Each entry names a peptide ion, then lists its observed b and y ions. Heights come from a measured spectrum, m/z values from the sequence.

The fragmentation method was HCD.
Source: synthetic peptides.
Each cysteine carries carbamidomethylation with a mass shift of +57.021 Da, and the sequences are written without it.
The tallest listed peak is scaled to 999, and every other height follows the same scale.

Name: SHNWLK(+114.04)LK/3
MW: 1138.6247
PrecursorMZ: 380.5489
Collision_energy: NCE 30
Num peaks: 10
147.113 360 y1
225.098 999 b2
260.197 470 y2
263.114 40 b4++
339.141 729 b3
502.335 929 y3
525.220 549 b4
615.419 80 y4
638.305 140 b5
801.498 50 y5

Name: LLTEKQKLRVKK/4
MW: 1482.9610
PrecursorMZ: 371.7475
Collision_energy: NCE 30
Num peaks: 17
147.113 310 y1
227.175 120 b2
275.208 70 y2
322.234 30 y5++
343.241 40 y8+++
386.282 50 y6++
419.938 999 y10+++
446.626 30 b11+++
450.311 160 y7++
457.633 619 y11+++
514.359 569 y8++
530.377 70 y4
578.880 430 y9++
629.404 629 y10++
643.461 110 y5
771.556 150 y6
899.615 120 y7

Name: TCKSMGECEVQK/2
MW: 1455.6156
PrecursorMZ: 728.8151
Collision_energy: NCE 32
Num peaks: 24
147.113 510 y1
262.086 630 b2
275.171 217 y2
374.240 912 y3
390.181 152 b3
477.213 195 b4
477.678 65 b8++
503.282 65 y4
542.199 152 b9++
598.276 478 y10++
608.253 98 b5
655.762 98 b11++
663.313 185 y5
665.275 33 b6
678.291 206 y11++
792.356 87 y6
794.317 65 b7
849.377 510 y7
980.418 380 y8
1067.450 999 y9
1083.390 337 b9
1182.459 109 b10
1195.545 391 y10
1310.517 65 b11

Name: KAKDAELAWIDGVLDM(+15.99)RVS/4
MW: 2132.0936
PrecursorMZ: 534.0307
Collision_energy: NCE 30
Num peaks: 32
106.050 90 y1
200.139 10 b2
205.118 10 y2
312.145 70 y5++
338.519 20 b9+++
361.219 70 y3
368.687 609 y6++
378.716 40 b7++
414.235 70 b8++
414.556 30 b11+++
418.221 40 y7++
433.563 30 b12+++
443.261 10 b4
446.731 10 y8++
507.274 400 b9++
508.255 410 y4
563.816 170 b10++
621.330 180 b11++
623.282 999 y5
643.341 90 b6
649.841 649 b12++
653.827 20 y11++
699.375 240 b13++
736.366 879 y6
756.425 80 b7
827.462 170 b8
835.434 20 y7
892.456 60 y8
1007.483 50 y9
1013.541 110 b9
1014.533 50 b18++
1298.674 20 b12

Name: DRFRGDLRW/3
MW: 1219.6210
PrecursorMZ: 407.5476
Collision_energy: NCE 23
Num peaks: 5
288.156 77 b4++
374.180 999 b6++
474.282 538 y3
475.254 230 y7++
646.331 77 y5

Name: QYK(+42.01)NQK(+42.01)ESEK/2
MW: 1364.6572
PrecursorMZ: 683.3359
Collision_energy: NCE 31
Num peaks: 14
147.113 330 y1
276.155 120 y2
292.129 190 b2
363.187 579 y3
462.235 130 b3
492.230 380 y4
537.775 170 y8++
619.307 40 y9++
662.336 500 y5
790.394 200 y6
904.437 999 y7
1074.543 549 y8
1219.559 30 b9
1237.606 40 y9

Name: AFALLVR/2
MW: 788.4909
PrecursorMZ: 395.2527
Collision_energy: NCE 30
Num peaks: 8
175.119 110 y1
219.113 260 b2
274.187 60 y2
290.150 70 b3
387.271 190 y3
500.355 310 y4
571.393 999 y5
718.461 60 y6